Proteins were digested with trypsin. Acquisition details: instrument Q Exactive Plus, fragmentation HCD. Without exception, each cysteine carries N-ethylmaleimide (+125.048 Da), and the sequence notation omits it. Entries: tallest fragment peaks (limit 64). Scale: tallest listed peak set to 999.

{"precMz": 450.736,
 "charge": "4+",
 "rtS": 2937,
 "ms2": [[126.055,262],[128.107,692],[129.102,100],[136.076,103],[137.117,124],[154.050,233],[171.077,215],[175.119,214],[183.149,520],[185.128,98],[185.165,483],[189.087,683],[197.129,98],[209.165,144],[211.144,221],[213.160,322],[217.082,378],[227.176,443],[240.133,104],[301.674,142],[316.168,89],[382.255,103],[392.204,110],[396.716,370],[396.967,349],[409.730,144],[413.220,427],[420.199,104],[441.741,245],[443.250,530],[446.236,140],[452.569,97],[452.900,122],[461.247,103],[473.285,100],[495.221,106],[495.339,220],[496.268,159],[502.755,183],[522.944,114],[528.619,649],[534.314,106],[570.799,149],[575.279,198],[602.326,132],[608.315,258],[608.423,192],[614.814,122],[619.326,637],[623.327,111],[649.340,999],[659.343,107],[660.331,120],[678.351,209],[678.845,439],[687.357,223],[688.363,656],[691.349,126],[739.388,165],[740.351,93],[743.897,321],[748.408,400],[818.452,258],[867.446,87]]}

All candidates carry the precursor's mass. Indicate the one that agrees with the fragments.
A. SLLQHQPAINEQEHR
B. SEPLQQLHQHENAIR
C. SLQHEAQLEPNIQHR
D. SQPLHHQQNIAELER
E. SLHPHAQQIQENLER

Pick B, SEPLQQLHQHENAIR.

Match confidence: firm
Matched peaks:
  175.12 y1
  189.09 a2
  217.08 b2
  396.72 y13++++
  396.97 y13++++ 13C
  446.24 precursor-H2O++++
  473.29 y4
  496.27 y12+++
  502.76 y8++
  528.62 y13+++
  602.33 y5
  614.81 y10-NH3++
  623.33 y10++
  678.35 y11-H2O++
  678.85 y11-NH3++
  687.36 y11++
  739.39 y6
  743.90 y12++
  867.45 y7